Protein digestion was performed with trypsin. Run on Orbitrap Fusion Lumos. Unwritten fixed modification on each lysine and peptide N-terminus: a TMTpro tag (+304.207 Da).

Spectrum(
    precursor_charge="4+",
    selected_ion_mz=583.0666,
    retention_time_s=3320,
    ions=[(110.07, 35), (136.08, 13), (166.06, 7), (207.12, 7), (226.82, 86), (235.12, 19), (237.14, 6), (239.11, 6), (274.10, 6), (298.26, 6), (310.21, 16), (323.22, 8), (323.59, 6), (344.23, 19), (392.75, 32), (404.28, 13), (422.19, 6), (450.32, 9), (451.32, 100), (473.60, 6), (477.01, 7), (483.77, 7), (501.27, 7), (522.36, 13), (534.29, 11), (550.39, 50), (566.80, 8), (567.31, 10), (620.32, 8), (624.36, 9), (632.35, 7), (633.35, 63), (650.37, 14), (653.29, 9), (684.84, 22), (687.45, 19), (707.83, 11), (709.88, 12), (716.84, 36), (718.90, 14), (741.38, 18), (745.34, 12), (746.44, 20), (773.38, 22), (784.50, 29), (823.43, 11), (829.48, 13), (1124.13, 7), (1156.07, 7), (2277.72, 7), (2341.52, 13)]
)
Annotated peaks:
451.32  y1
550.39  y2
687.45  y3
344.23  y3^2
784.50  y4
392.75  y4^2
650.37  y9^2
718.90  y10^2
404.28  b1
633.35  b3
746.44  b4
716.84  b10^2
773.38  b11^2
829.48  b5-CH4SO
707.83  b10-H2O^2
207.12  internal-PH-CO
235.12  internal-PH
237.14  internal-HV
239.11  internal-HT
274.10  internal-TGD
110.07  imm. H
Possible peptides:
1. VNDIM[Oxidation]HTGDEIPHVK (99%)
Modifications: oxidation on M5
Formula: C89[13C]14H167N23[15N]4O31S
Share of listed intensity explained: 59%
Cleavages seen: 10 of 14